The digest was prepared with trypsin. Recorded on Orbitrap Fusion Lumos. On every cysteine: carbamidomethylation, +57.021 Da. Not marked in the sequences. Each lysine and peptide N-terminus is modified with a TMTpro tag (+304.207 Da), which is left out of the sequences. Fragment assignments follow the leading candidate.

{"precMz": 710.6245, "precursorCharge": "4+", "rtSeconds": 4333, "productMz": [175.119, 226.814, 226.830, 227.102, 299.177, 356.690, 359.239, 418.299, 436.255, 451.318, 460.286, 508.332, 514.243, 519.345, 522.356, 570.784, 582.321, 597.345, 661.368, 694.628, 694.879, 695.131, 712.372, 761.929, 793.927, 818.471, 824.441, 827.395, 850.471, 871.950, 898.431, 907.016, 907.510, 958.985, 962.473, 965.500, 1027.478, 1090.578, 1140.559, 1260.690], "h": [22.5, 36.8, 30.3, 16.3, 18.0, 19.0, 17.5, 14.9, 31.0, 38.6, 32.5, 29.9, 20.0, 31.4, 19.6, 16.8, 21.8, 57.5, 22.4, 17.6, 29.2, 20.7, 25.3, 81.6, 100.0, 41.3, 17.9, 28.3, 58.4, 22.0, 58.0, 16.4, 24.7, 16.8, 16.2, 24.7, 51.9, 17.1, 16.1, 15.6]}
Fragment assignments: 175.119 y1, 359.239 y3, 460.286 y4, 597.345 y5, 299.177 y5++, 712.372 y6, 356.690 y6++, 827.395 y7, 898.431 y8, 1027.478 y9, 514.243 y9++, 1140.559 y10, 570.784 y10++, 418.299 b1, 519.345 b2, 508.332 b6++, 793.927 b11++, 850.471 b12++, 907.016 b13++, 694.628 p-CH4SO++++, 694.879 p-CH4SO++++ isotope, 695.131 p-CH4SO++++ 2nd isotope, 907.510 b13++ isotope
Ranking:
#1 LTIQVRPPM(+15.99)DDLLEADDHTIAR [good, 90%]
Precursor mass error: -6.4 ppm
Bonds covered: 13 of 21
Precursor neutral mass: 2838.469 Da